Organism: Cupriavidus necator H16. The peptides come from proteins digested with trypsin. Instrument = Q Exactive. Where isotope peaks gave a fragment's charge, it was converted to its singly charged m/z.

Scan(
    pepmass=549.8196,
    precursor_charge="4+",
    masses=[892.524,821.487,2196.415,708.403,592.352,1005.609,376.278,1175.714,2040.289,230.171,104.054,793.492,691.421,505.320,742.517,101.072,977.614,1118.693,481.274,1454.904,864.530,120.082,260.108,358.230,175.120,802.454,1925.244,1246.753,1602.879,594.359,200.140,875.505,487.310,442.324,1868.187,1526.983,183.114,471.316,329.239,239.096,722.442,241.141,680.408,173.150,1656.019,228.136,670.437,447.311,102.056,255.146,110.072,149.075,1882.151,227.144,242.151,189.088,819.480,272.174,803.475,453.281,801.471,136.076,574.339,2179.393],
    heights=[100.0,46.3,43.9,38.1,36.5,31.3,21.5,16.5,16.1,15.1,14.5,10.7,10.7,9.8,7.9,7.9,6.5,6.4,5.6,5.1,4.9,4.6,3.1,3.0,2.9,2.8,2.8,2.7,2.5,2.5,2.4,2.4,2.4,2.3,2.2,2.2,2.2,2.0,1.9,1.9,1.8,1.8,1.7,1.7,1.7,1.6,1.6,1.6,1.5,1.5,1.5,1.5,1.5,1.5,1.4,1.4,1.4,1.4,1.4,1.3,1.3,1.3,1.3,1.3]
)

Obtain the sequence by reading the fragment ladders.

The neutral mass calculated from the precursor m/z 549.8196 and charge 4+ is 2195.249 Da.

y series from the C-terminal end, starting value H2O + H+ (19.018):
y1 376.278: +357.260 = K(+229.16)
y2 505.320: +129.042 = E
y3 592.352: +87.032 = S
y4 691.421: +99.069 = V
y5 819.480: +128.059 = Q
Step from the last y ion to MH+: 1376.78 = a stretch that the mass alone does not identify

b-ion ladder, read starting at the N-terminus, from a single proton (1.007):
b? 481.274: +480.267 = possibly H + N, after taking off the terminal +229.16 (order not shown)
b? 594.359: +113.085 = L/I
b? 708.403: +114.044 = N
b? 821.487: +113.084 = L/I
b? 892.524: +71.037 = A
b? 1005.609: +113.085 = L/I
b? 1118.693: +113.084 = L/I
b? 1175.714: +57.021 = G
b? 1246.753: +71.039 = A

From b 1246.753, y 819.480 and the neutral mass: 131.03 = M

These singly charged ions give only part of the sequence: [480.267 Da]LNLALLGAMQVSEK(tmt). Leu and Ile weigh the same, so both are written L.

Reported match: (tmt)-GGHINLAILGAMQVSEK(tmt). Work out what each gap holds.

480.267: (tmt)-GGH, 480.265 by calculation
Its calculated mass is 2195.250 Da, and the precursor gives 2195.249.

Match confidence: 99%
Fragment ions: [(376.278, "y1"), (505.320, "y2"), (592.352, "y3"), (691.421, "y4"), (819.480, "y5"), (481.274, "b3"), (241.141, "b3^2+"), (594.359, "b4"), (708.403, "b5"), (821.487, "b6"), (892.524, "b7"), (1005.609, "b8"), (1118.693, "b9"), (1175.714, "b10"), (1246.753, "b11"), (487.310, "y2-H2O"), (574.339, "y3-H2O"), (801.471, "y5-H2O"), (802.454, "y5-NH3"), (803.475, "b6-H2O"), (875.505, "b7-NH3"), (453.281, "a3"), (680.408, "a5"), (793.492, "a6"), (864.530, "a7"), (977.614, "a8"), (200.140, "IN-CO internal"), (228.136, "IN internal"), (242.151, "LGA internal"), (260.108, "MQ internal"), (101.072, "imm. Q"), (102.056, "imm. E"), (104.054, "imm. M"), (110.072, "imm. H"), (230.171, "intact tag")]